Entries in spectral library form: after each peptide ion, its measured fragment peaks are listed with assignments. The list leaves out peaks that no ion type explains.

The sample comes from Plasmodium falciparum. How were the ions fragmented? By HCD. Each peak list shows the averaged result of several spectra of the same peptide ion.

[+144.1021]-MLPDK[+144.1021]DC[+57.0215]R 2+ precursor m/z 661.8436
```
145.108;855 [cleaved tag],
158.092;303 [y1-NH3],
175.119;401 [y1],
276.149;253 [b1],
317.139;310 [y2-H2O],
318.123;1182 [y2-NH3],
335.149;10000 [y2],
361.690;262 [y4^2+],
388.231;1031 [DK[+144.1021] internal],
467.730;930 [y6^2+],
524.272;630 [y7^2+],
600.311;2084 [PDK[+144.1021]D internal],
601.315;2252 [b4],
652.839;651 [prec-H2O^2+],
653.336;967 [prec-NH3^2+],
722.373;2629 [y4],
837.399;365 [y5],
917.429;340 [y6-NH3],
934.453;3763 [y6],
988.538;2460 [b6],
1047.538;731 [y7]
```
Chance of being right: 0.99

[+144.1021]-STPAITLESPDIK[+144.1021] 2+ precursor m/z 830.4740
```
145.109;2406 [cleaved tag],
169.098;1185 [PA internal],
204.146;803 [a1],
232.142;2529 [b1],
282.182;654 [PAI internal],
291.216;8740 [y1],
305.195;686 [a2],
314.136;1432 [ESP internal],
333.191;2275 [b2],
404.301;10000 [y2],
473.286;876 [a4],
501.281;4402 [b4],
586.373;897 [a5],
614.367;2054 [b5],
616.382;4060 [y4],
697.405;1078 [b6-H2O],
703.417;2769 [y5],
715.416;656 [b6],
832.457;1436 [y6],
945.542;1177 [y7],
1046.591;2617 [y8],
1159.674;697 [y9],
1327.765;1316 [y11]
```
Chance of being right: 0.99

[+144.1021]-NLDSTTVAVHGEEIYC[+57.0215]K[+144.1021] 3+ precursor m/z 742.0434
```
110.071;2453 [Imm-H],
136.076;1857 [Imm-Y],
145.108;2284 [cleaved tag],
195.087;1191 [HG internal],
291.214;10000 [y1],
451.245;5235 [y2],
487.262;7105 [b3],
574.294;1886 [b4],
590.282;9607 [y8^2+],
591.813;1193 [b10^2+],
614.309;8627 [y3],
620.324;2663 [b11^2+],
657.332;1863 [b5-H2O],
675.339;1920 [b5],
758.380;3649 [b6-H2O],
776.391;2237 [b6],
856.435;2250 [y5],
857.444;3204 [b7-H2O],
875.460;1562 [b7],
946.495;4681 [b8],
1042.497;4075 [y7]
```
Chance of being right: 0.99